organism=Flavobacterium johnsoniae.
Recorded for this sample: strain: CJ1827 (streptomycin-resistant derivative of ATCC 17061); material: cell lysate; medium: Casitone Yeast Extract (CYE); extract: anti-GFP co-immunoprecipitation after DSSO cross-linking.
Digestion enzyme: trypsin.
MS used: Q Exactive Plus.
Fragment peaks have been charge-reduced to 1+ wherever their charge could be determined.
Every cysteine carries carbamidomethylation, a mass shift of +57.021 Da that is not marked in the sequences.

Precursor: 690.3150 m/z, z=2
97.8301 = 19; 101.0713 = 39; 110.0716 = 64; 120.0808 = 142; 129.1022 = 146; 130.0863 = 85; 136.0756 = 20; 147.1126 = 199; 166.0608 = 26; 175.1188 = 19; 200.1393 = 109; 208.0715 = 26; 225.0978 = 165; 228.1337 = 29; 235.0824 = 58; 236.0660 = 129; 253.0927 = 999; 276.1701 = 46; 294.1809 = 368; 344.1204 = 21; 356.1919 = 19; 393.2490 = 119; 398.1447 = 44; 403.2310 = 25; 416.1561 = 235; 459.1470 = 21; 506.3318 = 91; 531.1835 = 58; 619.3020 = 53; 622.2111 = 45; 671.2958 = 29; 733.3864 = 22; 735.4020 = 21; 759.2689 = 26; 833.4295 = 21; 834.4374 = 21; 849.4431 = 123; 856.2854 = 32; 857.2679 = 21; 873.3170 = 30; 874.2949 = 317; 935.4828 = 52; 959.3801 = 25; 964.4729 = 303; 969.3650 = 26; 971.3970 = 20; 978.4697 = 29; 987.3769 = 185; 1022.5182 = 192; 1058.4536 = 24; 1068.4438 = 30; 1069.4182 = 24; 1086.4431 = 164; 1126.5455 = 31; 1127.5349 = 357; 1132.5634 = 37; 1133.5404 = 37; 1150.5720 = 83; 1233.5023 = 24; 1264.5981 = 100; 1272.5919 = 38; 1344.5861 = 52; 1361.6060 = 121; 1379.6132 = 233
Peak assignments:
147.1126,y1
294.1809,y2
393.2490,y3
506.3318,y4
735.4020,y6
849.4431,y7
964.4729,y8
1127.5349,y9
1264.5981,y10
253.0927,b2
416.1561,b3
531.1835,b4
759.2689,b6
874.2949,b7
987.3769,b8
1086.4431,b9
129.1022,y1-H2O
130.0863,y1-NH3
276.1701,y2-H2O
235.0824,b2-H2O
398.1447,b3-H2O
856.2854,b7-H2O
857.2679,b7-NH3
969.3650,b8-H2O
1068.4438,b9-H2O
1069.4182,b9-NH3
225.0978,a2
959.3801,a8
1058.4536,a9
1379.6132,prec
344.1204,int. N[+0.9840]NN
459.1470,int. N[+0.9840]NND
110.0716,Imm-H
120.0808,Imm-F
136.0756,Imm-Y
Assignment: DHYN[+0.9840]NNDIVFK
Probability correct: 99%
Molecular formula: C61H86N16O21
Share of listed intensity explained: 78%
Cleavages seen: 10 of 10
Protein match: Conserved repeat domain protein (Fjoh_3952, A5FCV7)
Taxon: Flavobacterium johnsoniae